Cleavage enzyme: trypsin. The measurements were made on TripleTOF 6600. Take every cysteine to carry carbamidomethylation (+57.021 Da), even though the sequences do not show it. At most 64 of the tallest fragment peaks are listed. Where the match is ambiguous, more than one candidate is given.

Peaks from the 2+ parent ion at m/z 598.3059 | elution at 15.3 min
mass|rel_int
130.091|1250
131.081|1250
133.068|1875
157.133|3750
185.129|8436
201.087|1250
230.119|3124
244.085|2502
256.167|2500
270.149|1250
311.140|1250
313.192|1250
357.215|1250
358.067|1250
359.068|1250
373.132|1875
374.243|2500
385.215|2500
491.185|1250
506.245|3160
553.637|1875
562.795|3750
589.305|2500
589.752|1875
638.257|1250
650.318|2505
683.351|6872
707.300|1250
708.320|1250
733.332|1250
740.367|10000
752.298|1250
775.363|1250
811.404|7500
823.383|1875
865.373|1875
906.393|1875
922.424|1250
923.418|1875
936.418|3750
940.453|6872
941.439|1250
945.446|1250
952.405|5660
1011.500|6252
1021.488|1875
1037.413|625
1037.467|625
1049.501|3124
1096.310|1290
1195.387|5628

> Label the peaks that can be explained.
y3 at 374.243, y6 at 683.351, y7 at 740.367, y8 at 811.404, y9 at 940.453, y10 at 1011.500, y10^2 at 506.245, y11^2 at 562.795, b2 at 185.129, b3 at 256.167, b4 at 385.215, b7 at 650.318, b10 at 936.418, b11 at 1049.501, y3-NH3 at 357.215, y9-H2O at 922.424, y9-NH3 at 923.418, a2 at 157.133, prec-H2O^2 at 589.305, int AE at 201.087

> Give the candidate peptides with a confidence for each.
{"ALAEAGHGDNIK": "99%"}